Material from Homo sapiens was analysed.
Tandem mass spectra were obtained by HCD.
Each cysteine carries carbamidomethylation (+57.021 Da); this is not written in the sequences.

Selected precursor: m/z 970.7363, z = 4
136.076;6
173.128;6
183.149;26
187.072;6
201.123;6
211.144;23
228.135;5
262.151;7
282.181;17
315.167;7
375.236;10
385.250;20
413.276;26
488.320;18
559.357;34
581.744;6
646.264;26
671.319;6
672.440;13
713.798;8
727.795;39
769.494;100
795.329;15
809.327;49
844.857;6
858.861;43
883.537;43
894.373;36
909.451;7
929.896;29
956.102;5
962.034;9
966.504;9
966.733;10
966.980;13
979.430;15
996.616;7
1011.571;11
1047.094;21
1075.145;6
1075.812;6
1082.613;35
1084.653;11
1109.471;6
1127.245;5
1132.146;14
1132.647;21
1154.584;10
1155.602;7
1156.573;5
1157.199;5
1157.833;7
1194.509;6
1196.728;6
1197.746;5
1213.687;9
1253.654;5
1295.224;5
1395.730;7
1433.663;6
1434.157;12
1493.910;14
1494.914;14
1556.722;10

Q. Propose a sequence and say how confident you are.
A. GEESVADHHEAEYYVAAVYEHPSILSLNPLALISR
Estimated probability: 99%

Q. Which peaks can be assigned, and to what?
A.
769.494 → y_7
809.327 → b_14 2+
883.537 → y_8
858.861 → b_15 2+
727.795 → b_13 2+
894.373 → b_16 2+
1082.613 → y_20 2+
559.357 → y_5
929.896 → b_17 2+
183.149 → internal PL-CO
646.264 → b_12 2+
211.144 → internal PL
1132.647 → y_21 2+ isotope
1047.094 → y_19 2+
385.250 → y_7 2+
488.320 → y_4
282.181 → internal PLA
979.430 → b_18 2+
1494.914 → y_14 isotope
1493.910 → y_14
1132.146 → y_21 2+
672.440 → y_6
1434.157 → b_26-H2O 2+ isotope
1011.571 → y_18 2+
375.236 → y_3
1213.687 → y_22 2+
962.034 → y_17 2+
996.616 → y_9
315.167 → internal SLN
262.151 → y_2
201.123 → internal SI
136.076 → imm. Y
581.744 → b_11 2+
173.128 → internal SI-CO
1433.663 → b_26-H2O 2+
1196.728 → y_11
187.072 → b_2
228.135 → internal LN

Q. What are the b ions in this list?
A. b2, b11, b12, b13, b14, b15, b16, b17 and b18.

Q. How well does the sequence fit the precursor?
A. Calculation gives m/z 970.7352, hence an error of +1.2 ppm.

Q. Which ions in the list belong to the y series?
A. y2, y3, y4, y5, y6, y7, y8, y9, y11, y14, y17, y18, y19, y20, y21 and y22.